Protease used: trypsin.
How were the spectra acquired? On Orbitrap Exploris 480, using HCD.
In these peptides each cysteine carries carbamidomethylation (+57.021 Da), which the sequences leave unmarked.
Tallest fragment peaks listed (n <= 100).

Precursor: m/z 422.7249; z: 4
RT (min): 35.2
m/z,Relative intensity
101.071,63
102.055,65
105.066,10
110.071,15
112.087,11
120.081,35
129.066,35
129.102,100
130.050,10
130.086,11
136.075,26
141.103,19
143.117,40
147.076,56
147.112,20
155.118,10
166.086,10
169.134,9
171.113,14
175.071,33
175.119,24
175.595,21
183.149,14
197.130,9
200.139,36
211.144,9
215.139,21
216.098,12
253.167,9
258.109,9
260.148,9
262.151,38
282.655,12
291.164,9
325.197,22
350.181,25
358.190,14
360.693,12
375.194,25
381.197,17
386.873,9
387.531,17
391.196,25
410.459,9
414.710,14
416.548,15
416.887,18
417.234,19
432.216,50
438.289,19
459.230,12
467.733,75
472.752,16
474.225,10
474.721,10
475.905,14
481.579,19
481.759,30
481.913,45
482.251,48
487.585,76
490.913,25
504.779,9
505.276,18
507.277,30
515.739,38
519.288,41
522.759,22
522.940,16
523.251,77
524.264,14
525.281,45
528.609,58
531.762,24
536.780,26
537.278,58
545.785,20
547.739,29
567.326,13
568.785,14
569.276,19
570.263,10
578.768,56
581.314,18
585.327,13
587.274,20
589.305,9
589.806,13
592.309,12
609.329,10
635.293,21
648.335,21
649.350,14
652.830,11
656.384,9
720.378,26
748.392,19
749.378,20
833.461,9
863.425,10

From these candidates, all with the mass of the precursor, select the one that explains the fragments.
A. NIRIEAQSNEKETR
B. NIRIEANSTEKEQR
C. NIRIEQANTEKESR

C
b and y ions matched in the spectrum: 7 for A, 6 for B and 16 for C.

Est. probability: 99%
Fragment matches:
101.071 → Imm-Q
102.055 → Imm-E
112.087 → Imm-R-NH3
175.119 → y1
200.139 → a2
260.148 → y4(2+)
262.151 → y2
375.194 → y6(2+)
391.196 → y3
432.216 → y7(2+)
467.733 → y8(2+)
487.585 → y12(3+)
519.288 → y4
522.759 → y9-H2O(2+)
523.251 → y9-NH3(2+)
525.281 → y13(3+)
531.762 → y9(2+)
587.274 → y10-H2O(2+)
609.329 → b5-NH3
648.335 → y5
649.350 → b11(2+)
652.830 → y11(2+)
749.378 → y6
863.425 → y7